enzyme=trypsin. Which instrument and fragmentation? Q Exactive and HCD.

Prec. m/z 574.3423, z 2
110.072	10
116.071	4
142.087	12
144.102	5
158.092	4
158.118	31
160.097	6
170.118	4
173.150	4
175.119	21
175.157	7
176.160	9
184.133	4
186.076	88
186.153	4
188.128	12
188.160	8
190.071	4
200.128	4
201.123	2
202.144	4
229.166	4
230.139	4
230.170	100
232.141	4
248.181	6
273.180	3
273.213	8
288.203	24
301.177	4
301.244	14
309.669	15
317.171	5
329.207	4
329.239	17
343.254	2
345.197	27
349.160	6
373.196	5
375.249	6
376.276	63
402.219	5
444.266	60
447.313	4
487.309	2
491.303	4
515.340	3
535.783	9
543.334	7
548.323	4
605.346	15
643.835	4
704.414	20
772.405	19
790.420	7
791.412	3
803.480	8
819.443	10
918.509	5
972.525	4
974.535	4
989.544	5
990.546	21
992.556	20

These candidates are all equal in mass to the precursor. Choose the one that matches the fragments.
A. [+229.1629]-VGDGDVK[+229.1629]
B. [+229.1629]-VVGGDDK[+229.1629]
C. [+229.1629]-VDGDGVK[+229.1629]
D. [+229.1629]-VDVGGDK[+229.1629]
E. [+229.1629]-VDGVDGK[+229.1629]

Final answer: D, [+229.1629]-VDVGGDK[+229.1629]. Ion types: b and y; matched: 4 for A, 5 for B, 6 for C, 10 for D and 7 for E.

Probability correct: 0.99
Annotated peaks: {"230.17": "whole tag", "301.24": "a1", "329.24": "b1", "376.28": "y1", "444.27": "b2", "491.30": "y2", "515.34": "a3", "543.33": "b3", "548.32": "y3", "605.35": "y4", "704.41": "y5", "772.41": "b6", "819.44": "y6"}